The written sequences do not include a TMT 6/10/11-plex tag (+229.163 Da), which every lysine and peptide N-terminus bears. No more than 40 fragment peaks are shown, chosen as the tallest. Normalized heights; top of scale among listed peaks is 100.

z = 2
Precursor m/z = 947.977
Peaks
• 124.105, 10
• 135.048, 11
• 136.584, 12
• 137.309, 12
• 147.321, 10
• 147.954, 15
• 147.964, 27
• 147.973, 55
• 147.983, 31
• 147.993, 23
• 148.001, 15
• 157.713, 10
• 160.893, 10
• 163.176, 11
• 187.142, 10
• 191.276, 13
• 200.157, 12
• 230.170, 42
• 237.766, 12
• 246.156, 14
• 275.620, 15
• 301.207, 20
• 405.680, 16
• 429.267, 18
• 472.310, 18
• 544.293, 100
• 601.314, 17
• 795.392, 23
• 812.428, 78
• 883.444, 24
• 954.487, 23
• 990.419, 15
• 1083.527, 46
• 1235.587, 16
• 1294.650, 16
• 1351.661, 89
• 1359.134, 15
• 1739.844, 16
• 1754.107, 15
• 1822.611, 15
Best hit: AQDGPGQAEPPAATEAR 0.99
Mods: only the fixed ones | Calculated mass: 1893.9384 Da | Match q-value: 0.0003 | Measured neutral mass: 1893.939 Da
Peak assignments: 230.170 (whole tag), 246.156 (y(2)), 301.207 (b(1)), 429.267 (b(2)), 544.293 (b(3)), 601.314 (b(4)), 795.392 (y(8)-NH3), 812.428 (y(8)), 883.444 (b(7)), 954.487 (b(8)), 1083.527 (b(9)), 1294.650 (y(13)), 1351.661 (y(14))

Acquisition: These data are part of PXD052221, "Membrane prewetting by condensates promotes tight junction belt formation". Sample: Canis lupus familiaris. Sample conditions: strain: MDCK-II. The proteins underwent trypsin digestion. Tandem mass spectra were obtained on Orbitrap Fusion Lumos.